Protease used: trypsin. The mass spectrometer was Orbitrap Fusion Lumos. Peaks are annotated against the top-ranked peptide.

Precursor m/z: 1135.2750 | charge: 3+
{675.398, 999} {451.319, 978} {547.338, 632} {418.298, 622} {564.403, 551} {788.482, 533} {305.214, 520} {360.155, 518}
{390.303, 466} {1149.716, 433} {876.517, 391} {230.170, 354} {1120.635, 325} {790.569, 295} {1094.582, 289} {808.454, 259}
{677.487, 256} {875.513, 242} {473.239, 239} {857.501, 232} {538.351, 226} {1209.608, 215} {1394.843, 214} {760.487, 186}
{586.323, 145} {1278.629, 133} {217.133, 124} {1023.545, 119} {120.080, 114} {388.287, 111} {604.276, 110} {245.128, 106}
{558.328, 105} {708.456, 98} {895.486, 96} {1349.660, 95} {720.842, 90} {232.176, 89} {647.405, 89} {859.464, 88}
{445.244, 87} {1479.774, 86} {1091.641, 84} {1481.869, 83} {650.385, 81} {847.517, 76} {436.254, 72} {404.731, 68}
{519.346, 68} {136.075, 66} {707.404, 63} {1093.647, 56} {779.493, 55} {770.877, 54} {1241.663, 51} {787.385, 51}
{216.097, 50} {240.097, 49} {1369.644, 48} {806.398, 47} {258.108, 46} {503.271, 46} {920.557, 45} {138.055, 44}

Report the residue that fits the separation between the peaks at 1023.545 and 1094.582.
The distance between the peaks is 71.037, which fits the residue mass of alanine (A), 71.037.

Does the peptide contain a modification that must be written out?
Yes. Modification list: a TMTpro tag on the N-terminus, carbamidomethylation on C10 and a TMTpro tag on K28.

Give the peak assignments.
120.080 -> imm F | 240.097 -> internal EAG-H2O | 258.108 -> internal EAG | 305.214 -> cleaved tag | 436.254 -> b1+ | 451.319 -> y1+ | 538.351 -> y2+ | 650.385 -> b3+ | 707.404 -> b4+ | 708.456 -> y4+ | 779.493 -> y5+ | 808.454 -> b5+ | 895.486 -> b6+ | 1023.545 -> b7+ | 1094.582 -> b8+ | 1209.608 -> b9+ | 1241.663 -> y9+ | 1369.644 -> b10+

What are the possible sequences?
[+304.2071]-MITGTSQADC[+57.0215]AVLIVAAGVGEFEAGISK[+304.2071] 0.99

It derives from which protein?
Elongation factor 1-alpha 1 (Eef1a1, P10126), residues 102 to 129; it is shared, with other genes numbering 1.